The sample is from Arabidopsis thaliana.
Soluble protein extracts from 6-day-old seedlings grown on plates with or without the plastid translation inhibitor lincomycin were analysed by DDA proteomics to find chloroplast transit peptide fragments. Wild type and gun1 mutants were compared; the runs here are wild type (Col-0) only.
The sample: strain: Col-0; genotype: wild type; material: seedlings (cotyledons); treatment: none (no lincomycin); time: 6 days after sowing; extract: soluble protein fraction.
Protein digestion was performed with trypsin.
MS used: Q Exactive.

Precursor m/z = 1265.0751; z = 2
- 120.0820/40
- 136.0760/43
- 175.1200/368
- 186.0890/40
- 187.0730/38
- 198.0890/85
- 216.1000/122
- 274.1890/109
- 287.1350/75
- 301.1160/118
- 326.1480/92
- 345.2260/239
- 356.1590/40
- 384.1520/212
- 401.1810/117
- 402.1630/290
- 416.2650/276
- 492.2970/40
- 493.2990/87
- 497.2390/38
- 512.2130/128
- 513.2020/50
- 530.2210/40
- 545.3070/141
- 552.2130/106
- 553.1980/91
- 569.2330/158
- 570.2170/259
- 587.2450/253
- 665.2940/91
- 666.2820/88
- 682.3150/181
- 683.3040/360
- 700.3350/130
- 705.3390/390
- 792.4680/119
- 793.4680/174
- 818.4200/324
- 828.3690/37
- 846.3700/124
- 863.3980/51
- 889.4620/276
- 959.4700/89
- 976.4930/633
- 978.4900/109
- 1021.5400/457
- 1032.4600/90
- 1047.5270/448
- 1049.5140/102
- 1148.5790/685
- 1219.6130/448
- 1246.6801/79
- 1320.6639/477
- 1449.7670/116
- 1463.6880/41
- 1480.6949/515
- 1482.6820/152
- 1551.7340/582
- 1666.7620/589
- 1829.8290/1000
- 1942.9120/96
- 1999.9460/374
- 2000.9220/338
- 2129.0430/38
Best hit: DANTQGIYDAC[Carbamidomethyl]TATASALC[Carbamidomethyl]EAGIR
Chance of being right: 99%
Mods: carbamidomethylation on C11 and carbamidomethylation on C19 | Calculated monoisotopic mass: 2528.1272 Da | Backbone bonds with an ion: 21 of 23 | Order not shown by the fragments: D1-A2, G22-I23
Peaks accounted for:
136.0760	Y immonium
175.1200	y1
186.0890	internal AN
187.0730	b2
198.0890	internal NT-H2O
216.1000	internal NT
287.1350	internal ANT
301.1160	b3
345.2260	y3
384.1520	b4-H2O
401.1810	internal NTQG
402.1630	b4
416.2650	y4
512.2130	b5-H2O
513.2020	b5-NH3
530.2210	b5
545.3070	y5
569.2330	b6-H2O
570.2170	b6-NH3
587.2450	b6
682.3150	b7-H2O
683.3040	b7-NH3
700.3350	b7
705.3390	y6
818.4200	y7
846.3700	b8-NH3
863.3980	b8
889.4620	y8
959.4700	y9-NH3
976.4930	y9
1047.5270	y10
1148.5790	y11
1219.6130	y12
1320.6639	y13
1480.6949	y14
1551.7340	y15
1666.7620	y16
1829.8290	y17
1942.9120	y18
1999.9460	y19